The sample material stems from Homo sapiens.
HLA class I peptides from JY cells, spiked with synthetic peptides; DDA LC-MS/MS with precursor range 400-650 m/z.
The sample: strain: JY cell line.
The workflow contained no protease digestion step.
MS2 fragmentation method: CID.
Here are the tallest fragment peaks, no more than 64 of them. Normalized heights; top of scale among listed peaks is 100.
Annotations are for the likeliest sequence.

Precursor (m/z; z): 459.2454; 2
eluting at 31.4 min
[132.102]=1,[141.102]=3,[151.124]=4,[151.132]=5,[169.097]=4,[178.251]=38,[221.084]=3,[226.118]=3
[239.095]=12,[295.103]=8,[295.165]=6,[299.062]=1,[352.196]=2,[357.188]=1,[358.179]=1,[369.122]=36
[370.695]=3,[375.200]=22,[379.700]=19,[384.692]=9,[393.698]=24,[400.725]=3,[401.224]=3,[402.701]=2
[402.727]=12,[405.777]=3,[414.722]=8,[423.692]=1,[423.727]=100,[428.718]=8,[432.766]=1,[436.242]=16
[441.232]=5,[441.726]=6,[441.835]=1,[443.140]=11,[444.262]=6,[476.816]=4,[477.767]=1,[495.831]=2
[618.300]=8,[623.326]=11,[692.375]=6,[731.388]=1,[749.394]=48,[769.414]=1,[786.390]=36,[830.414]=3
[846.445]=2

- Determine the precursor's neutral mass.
  The expression (m/z − 1.00728) × 2 evaluates to 916.476 Da.

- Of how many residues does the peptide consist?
  The peptide has 9 residues.

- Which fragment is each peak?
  {"132.102": "y1", "295.165": "y2", "692.375": "y6", "749.394": "y7", "375.200": "y7(2+)", "846.445": "y8", "423.727": "y8(2+)", "169.097": "b2", "226.118": "b3", "623.326": "b7", "786.390": "b8", "393.698": "b8(2+)", "731.388": "y7-18", "414.722": "y8-18(2+)", "384.692": "b8-18(2+)", "141.102": "a2"}

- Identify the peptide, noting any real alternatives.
  APGPRGSYL
Estimated confidence: near certain, 99%

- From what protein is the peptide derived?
  RNA-binding protein 47 (RBM47, A0AV96), residues 390 to 398.

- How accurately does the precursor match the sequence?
  A theoretical m/z of 459.2456 puts the error at -0.5 ppm.

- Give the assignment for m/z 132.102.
  That's y1 at m/z 132.102, in other words the last residue (L), charge 1+.

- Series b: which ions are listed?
  b2, b3, b7 and b8.